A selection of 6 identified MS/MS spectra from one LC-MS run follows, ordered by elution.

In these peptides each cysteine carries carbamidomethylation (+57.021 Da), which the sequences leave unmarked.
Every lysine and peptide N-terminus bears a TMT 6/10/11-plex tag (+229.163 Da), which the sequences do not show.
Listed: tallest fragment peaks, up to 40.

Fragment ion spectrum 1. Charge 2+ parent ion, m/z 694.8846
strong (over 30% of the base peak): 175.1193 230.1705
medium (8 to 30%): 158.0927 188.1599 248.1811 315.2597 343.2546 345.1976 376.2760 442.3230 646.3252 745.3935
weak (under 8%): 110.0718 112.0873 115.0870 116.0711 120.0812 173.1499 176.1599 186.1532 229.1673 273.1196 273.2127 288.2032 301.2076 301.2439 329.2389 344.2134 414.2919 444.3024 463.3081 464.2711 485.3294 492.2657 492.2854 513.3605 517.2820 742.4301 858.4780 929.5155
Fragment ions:
y1 175.1193
b1 301.2076
b3 517.2820
b4 646.3252
b5 745.3935
b6 858.4780
b7 929.5155
y1-17 158.0927
y2-17 273.1196
y9-18^2 492.2657
a1 273.2127
imm R-17 112.0873
tag ion 230.1705
Best candidate: ASEEVIAAVDR [almost certain]
Modifications: only the fixed ones | Elemental formula: C56[13C]4H102N15[15N]O21 | Intensity explained: 54% | Bonds covered: 7 of 10 | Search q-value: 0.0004

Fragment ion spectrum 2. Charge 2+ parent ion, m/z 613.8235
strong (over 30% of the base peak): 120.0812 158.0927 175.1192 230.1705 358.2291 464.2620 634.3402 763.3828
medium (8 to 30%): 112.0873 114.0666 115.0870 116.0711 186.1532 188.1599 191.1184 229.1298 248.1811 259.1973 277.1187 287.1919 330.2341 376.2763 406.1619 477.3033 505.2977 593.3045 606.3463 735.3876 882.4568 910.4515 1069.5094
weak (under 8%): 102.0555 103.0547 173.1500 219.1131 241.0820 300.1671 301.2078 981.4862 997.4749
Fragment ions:
y1 175.1192
y4 464.2620
y5 593.3045
b1 287.1919
b2 358.2291
b3 505.2977
b4 634.3402
b5 763.3828
b6 910.4515
b7 981.4862
y1-17 158.0927
y2-17 229.1298
y3-17 300.1671
a1 259.1973
a2 330.2341
a3 477.3033
a4 606.3463
a5 735.3876
a6 882.4568
int(AF-28) 191.1184
int(AF) 219.1131
int(FE) 277.1187
int(FEE) 406.1619
imm E 102.0555
imm R-17 112.0873
imm F 120.0812
tag ion 230.1705
Best candidate: GAFEEFAAR [almost certain]
Modifications: only the fixed ones | Elemental formula: C53[13C]4H84N13[15N]O16 | Intensity explained: 85% | Bonds covered: 8 of 8 | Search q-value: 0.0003

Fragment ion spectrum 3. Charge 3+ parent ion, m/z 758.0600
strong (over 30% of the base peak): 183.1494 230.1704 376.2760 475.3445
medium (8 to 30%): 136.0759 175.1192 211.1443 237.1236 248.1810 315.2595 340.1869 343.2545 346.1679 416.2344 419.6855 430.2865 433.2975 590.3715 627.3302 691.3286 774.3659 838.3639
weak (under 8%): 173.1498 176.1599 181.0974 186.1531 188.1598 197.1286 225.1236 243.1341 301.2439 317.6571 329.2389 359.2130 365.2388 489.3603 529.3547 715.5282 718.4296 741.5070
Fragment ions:
y1 376.2760
y2 475.3445
y3 590.3715
y4 718.4296
b1 359.2130
b4 691.3286
b5 838.3639
b4-64 627.3302
b5-64 774.3659
int(PLE) 340.1869
imm Y 136.0759
tag ion 230.1704
Best candidate: EM[+15.9949]QGM[+15.9949]PLELTYQDVK [almost certain]
Modifications: oxidation on M2 and oxidation on M5 | Elemental formula: C93[13C]8H164N20[15N]2O32S2 | Intensity explained: 54% | Bonds covered: 7 of 14 | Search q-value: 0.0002

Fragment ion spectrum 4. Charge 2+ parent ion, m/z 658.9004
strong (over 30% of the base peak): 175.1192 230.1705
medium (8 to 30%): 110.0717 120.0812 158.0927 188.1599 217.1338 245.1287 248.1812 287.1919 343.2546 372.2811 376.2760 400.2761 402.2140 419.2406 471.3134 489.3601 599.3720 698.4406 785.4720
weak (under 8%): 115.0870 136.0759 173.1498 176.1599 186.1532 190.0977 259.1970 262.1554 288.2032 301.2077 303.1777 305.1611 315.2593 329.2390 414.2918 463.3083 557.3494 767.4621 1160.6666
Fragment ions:
y1 175.1192
y3 419.2406
b1 287.1919
b2 400.2761
b3 471.3134
b4 599.3720
b5 698.4406
b6 785.4720
y1-17 158.0927
y2-17 305.1611
y3-17 402.2140
b6-18 767.4621
a1 259.1970
a2 372.2811
int(PF-28) 217.1338
int(PF) 245.1287
imm F 120.0812
tag ion 230.1705
Best candidate: GLAQVSLPFR [almost certain]
Modifications: only the fixed ones | Elemental formula: C58[13C]4H102N15[15N]O15 | Intensity explained: 66% | Bonds covered: 8 of 9 | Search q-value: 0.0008

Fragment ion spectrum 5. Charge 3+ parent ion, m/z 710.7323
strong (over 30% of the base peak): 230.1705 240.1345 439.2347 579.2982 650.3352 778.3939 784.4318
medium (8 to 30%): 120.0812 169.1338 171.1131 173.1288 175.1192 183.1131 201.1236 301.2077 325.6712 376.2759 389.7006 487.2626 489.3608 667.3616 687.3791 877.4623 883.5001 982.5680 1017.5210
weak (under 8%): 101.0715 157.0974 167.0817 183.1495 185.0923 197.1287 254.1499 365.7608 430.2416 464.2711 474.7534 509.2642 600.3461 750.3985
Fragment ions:
y1 175.1192
y4 430.2416
y5 487.2626
y6 600.3461
y7 687.3791
y8 784.4318
y9 883.5001
y10 982.5680
b1 301.2077
b2 464.2711
b3 579.2982
b4 650.3352
b5 778.3939
b6 877.4623
b8-18 1017.5210
a5 750.3985
int(PS-28) 157.0974
int(PS-18) 167.0817
int(VP-28) 169.1338
int(VA) 171.1131
int(SL-28) 173.1288
int(SL-18) 183.1131
int(PS) 185.0923
int(VP) 197.1287
int(SL) 201.1236
imm Q 101.0715
tag ion 230.1705
Best candidate: AYDAQVASLVVPSLGGPTR [almost certain]
Modifications: only the fixed ones | Elemental formula: C92[13C]4H157N24[15N]O29 | Intensity explained: 73% | Bonds covered: 14 of 18 | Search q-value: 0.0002 | Source protein: Guanylate-binding protein N-terminal domain-containing protein (EHUX00137_LOCUS37742, A0A7S3TFN0) | Protein positions: 413-431

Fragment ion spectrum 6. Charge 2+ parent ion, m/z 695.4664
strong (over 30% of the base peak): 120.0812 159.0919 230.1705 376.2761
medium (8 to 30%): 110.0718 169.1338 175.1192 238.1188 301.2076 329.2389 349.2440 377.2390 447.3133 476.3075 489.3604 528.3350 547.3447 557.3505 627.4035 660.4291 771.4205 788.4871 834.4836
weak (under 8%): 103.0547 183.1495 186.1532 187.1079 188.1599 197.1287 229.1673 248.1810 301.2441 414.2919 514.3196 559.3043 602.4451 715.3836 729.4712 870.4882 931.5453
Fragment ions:
y1 376.2761
y2 489.3604
y3 602.4451
b1 377.2390
b2 476.3075
b3 547.3447
b4 660.4291
b5 788.4871
a1 349.2440
imm F 120.0812
tag ion 230.1705
Best candidate: FVALQLLK [almost certain]
Modifications: only the fixed ones | Elemental formula: C62[13C]8H118N12[15N]2O14 | Intensity explained: 54% | Bonds covered: 7 of 7 | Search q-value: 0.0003

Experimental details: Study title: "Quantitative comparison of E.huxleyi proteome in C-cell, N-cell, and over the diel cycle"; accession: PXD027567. Material from Emiliania huxleyi was analysed. The proteins underwent trypsin digestion. Spectra from Q Exactive HF, fragmentation method HCD.